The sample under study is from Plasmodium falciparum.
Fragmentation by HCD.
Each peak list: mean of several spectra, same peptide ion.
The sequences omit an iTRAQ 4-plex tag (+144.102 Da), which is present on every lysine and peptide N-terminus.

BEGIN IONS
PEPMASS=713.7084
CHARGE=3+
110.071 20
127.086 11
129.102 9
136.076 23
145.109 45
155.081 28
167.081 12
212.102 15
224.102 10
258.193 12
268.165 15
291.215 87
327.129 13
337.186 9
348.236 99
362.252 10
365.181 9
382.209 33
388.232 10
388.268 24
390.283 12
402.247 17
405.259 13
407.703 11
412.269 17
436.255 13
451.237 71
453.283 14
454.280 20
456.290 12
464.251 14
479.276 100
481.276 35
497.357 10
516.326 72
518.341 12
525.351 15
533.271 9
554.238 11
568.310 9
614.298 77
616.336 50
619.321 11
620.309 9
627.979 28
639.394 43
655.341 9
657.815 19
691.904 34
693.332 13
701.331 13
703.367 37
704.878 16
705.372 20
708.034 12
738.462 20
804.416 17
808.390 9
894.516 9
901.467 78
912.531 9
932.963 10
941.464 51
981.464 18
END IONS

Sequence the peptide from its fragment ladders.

With a charge of 3+, the precursor at m/z 713.7084 amounts to 2138.103 Da as a neutral molecule.

The y series goes from the C-terminus, and its starting value is water plus a proton (19.018):
y1 291.215: +272.197 = K(+144.10)
y2 348.236: +57.021 = G
y3 479.276: +131.040 = M
y4 616.336: +137.060 = H
y5 703.367: +87.031 = S
y6 804.416: +101.049 = T
y7 901.467: +97.051 = P
What is left from the last y ion to MH+: 1237.64 = unidentified residues

b ladder, starting at 1.007 for a proton, read from the N-terminus:
b1 258.193: +257.186 = L/I with the terminal +144.10
b3 412.269: +154.076 = perhaps G + P (order unknown)
b4 525.351: +113.082 = L/I
b5 639.394: +114.043 = N
b6 738.462: +99.068 = V
b8 912.531: +174.069 = possibly S + S

The complement of y 901.467 lies 326.12 from b 912.531: possibly Y + Y

What the steps support is L{154.076}LNV{174.069}{326.12}PTSHMGK; they leave the rest open. L is written for L/I.

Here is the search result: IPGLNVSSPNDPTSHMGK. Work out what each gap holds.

PG weighs 154.074, for the gap of 154.076.
SS weighs 174.064, for the gap of 174.069.
PND weighs 326.123, for the gap of 326.12.
Whole peptide: calculated 2138.103 Da, measured 2138.103.

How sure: very strong
Fragment assignments: 291.215 y1; 348.236 y2; 479.276 y3; 616.336 y4; 703.367 y5; 804.416 y6; 901.467 y7; 451.237 y7 2+; 614.298 y10 2+; 657.815 y11 2+; 701.331 y12 2+; 941.464 y17 2+; 627.979 y17 3+; 258.193 b1; 412.269 b3; 525.351 b4; 639.394 b5; 738.462 b6; 912.531 b8; 894.516 b8-H2O; 497.357 a4; 708.034 p-NH3 3+; 127.086 int(PG-CO); 155.081 int(PG); 212.102 int(PN); 268.165 int(PGL); 327.129 int(PND); 382.209 int(PGLN); 481.276 int(PGLNV); 554.238 int(PTSHM); 568.310 int(PGLNVS); 110.071 Imm-H; 145.109 whole tag